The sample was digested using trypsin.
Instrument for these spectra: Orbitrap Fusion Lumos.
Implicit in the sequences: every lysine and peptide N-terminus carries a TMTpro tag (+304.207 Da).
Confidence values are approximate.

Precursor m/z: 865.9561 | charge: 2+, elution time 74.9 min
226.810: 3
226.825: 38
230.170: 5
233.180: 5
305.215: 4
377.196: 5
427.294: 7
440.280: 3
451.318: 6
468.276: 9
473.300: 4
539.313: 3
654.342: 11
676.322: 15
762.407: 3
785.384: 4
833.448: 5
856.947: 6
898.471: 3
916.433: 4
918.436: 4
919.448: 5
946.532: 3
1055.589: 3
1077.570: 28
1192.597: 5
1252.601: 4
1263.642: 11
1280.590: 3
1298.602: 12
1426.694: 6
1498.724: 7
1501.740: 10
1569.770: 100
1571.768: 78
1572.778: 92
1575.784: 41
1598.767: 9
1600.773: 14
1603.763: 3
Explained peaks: no ion series assigned
Rank 1: no confident match